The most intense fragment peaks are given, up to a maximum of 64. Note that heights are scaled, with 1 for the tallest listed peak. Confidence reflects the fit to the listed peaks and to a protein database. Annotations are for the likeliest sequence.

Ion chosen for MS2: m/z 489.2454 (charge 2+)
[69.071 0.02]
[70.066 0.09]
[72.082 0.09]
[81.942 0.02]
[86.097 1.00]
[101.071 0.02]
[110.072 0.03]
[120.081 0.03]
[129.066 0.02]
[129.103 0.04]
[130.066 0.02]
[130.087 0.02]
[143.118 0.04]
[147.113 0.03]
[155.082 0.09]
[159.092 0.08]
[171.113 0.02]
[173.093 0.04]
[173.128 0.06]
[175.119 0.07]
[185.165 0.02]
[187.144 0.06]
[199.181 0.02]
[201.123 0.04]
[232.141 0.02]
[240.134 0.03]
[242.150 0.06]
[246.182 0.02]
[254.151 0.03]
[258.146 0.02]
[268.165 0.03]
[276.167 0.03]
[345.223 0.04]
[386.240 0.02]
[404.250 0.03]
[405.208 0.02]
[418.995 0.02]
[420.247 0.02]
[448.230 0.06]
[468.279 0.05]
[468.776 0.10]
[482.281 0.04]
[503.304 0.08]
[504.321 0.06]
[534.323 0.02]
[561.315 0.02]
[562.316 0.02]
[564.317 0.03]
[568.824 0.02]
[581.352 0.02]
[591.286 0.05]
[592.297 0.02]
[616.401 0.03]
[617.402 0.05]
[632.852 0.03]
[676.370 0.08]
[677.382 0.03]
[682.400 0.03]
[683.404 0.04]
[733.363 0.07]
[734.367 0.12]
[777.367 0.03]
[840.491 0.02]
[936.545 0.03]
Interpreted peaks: [(175.119, "y1+ +R"), (276.167, "y2+ +T"), (405.208, "y3+ +E"), (591.286, "y4+ +W"), (777.367, "y5+ +W"), (201.123, "b2+ +LS"), (173.128, "a2+"), (86.097, "immonium L/I"), (159.092, "immonium W")]
Best hit: LSWWETR (0.99)
PTMs: none
Chemical formula: C46H64N12O12
Calculated monoisotopic mass: 976.4767 Da
Precursor mass error: -0.4 ppm
Matched intensity: 40%
Cleavages seen: 5 of 6
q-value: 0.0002
Taxon: Frankia alni
Neutral mass: 976.476 Da
Order not shown by the fragments: L1-S2
Another precursor seems to contribute: RYAGIGDIIVGTVK, 3+, precursor 487.95. Ions: y1+ 147.113, y2+ 246.182, y4+ 404.250, b4+ 448.230, b5+ 561.315, y6+ 616.401, b7+ 733.363

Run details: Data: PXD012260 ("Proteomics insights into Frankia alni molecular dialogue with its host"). Sample origin: Frankia alni ACN14a. The sample: strain: ACN14a. Digestion of the proteins employed trypsin. Measured on Q Exactive.